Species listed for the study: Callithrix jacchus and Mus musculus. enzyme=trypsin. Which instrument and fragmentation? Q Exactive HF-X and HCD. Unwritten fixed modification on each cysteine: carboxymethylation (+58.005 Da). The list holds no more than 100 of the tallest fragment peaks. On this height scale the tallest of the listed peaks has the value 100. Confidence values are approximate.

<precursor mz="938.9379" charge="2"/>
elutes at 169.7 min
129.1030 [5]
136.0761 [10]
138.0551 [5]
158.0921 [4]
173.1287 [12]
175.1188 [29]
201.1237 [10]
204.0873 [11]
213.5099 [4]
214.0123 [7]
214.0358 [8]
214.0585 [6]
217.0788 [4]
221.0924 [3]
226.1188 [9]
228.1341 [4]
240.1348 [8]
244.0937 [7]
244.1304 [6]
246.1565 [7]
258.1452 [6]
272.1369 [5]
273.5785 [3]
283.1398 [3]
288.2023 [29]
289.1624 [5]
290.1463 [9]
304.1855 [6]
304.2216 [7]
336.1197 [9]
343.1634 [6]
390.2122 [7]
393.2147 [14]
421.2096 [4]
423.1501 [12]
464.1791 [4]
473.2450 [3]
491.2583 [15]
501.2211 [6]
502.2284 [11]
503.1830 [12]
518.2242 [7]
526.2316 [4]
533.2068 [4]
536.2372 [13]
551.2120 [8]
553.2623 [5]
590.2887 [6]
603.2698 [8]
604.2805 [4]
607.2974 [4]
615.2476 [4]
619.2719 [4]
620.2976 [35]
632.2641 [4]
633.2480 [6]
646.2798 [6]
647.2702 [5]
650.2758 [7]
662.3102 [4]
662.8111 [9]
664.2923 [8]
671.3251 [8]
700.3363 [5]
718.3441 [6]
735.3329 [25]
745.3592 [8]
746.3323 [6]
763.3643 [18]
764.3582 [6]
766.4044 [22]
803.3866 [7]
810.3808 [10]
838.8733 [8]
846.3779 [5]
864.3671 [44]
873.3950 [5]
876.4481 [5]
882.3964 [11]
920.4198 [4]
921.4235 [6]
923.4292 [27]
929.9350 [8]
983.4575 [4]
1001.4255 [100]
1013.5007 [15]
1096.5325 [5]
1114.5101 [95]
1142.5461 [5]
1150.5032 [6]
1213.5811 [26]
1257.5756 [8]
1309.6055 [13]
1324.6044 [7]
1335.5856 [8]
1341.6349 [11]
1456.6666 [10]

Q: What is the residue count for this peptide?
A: Length: 16 residues.

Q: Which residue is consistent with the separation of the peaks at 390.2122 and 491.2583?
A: The spacing of 101.0461 matches threonine (T), whose residue mass is 101.0477.

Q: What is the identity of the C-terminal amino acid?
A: Arginine (R).

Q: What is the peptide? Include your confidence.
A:
#1 LSGYDQVLHEDETTNR (0.99)

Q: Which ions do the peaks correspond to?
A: 175.1188 = y(1), 289.1624 = y(2), 390.2122 = y(3), 491.2583 = y(4), 620.2976 = y(5), 735.3329 = y(6), 864.3671 = y(7), 1001.4255 = y(8), 501.2211 = y(8) 2+, 1114.5101 = y(9), 1213.5811 = y(10), 607.2974 = y(10) 2+, 1341.6349 = y(11), 671.3251 = y(11) 2+, 1456.6666 = y(12), 810.3808 = y(13) 2+, 838.8733 = y(14) 2+, 882.3964 = y(15) 2+, 201.1237 = b(2), 258.1452 = b(3), 421.2096 = b(4), 536.2372 = b(5), 664.2923 = b(6), 763.3643 = b(7), 876.4481 = b(8), 1013.5007 = b(9), 1142.5461 = b(10), 1257.5756 = b(11), 158.0921 = y(1)-NH3, 272.1369 = y(2)-NH3, 473.2450 = y(4)-H2O, 603.2698 = y(5)-NH3, 1324.6044 = y(11)-NH3, 662.3102 = y(11)-H2O 2+, 662.8111 = y(11)-NH3 2+, 873.3950 = y(15)-H2O 2+, 240.1348 = b(3)-H2O, 518.2242 = b(5)-H2O, 646.2798 = b(6)-H2O, 647.2702 = b(6)-NH3, 745.3592 = b(7)-H2O, 746.3323 = b(7)-NH3, 173.1287 = a(2), 393.2147 = a(4), 929.9350 = precursor-H2O 2+, 221.0924 = int GY, 228.1341 = int QV, 244.0937 = int DQ, 336.1197 = int GYD, 343.1634 = int DQV, 423.1501 = int SGYD, 464.1791 = int GYDQ, 136.0761 = imm Y